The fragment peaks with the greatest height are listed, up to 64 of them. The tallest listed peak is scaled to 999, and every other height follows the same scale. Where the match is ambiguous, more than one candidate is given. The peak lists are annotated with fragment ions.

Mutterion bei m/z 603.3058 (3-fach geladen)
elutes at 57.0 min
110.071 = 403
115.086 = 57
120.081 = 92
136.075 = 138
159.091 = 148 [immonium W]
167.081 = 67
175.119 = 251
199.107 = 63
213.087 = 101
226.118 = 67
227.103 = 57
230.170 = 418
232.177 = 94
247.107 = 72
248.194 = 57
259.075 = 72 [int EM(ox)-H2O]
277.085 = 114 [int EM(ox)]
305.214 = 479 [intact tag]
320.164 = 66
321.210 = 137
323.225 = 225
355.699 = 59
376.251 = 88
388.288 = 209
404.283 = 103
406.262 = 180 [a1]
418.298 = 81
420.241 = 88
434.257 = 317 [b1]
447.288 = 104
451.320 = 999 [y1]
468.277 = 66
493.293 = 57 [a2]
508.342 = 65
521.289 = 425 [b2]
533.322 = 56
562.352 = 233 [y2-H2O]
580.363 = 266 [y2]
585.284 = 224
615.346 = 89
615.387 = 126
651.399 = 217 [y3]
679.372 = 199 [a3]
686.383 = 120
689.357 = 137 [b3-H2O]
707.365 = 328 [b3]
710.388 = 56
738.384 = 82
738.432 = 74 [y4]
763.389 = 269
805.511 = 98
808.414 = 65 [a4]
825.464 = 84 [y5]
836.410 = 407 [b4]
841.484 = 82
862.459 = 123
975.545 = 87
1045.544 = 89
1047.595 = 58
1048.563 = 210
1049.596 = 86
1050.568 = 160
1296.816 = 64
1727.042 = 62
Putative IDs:
#1 (tmtpro)-ESWEM(ox)SSAEK(tmtpro) (99%)
Calculated mass: 1806.8955 Da | Protein: Peptidyl-prolyl cis-trans isomerase FKBP4 (Fkbp4, P30416) | Position in protein: 257-266 | Taxon: Mus musculus | Residues whose order the peaks leave open: none

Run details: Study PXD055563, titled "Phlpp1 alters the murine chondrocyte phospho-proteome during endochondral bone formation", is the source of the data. Sample: Mus musculus. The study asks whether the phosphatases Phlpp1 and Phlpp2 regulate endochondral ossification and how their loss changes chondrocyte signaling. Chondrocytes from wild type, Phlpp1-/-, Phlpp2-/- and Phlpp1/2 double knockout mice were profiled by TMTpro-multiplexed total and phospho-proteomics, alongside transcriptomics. The sample: material: chondrocytes; extract: total protein (unenriched); fraction: 06. Cleaved with trypsin. The instrument in this experiment was Orbitrap Fusion Lumos.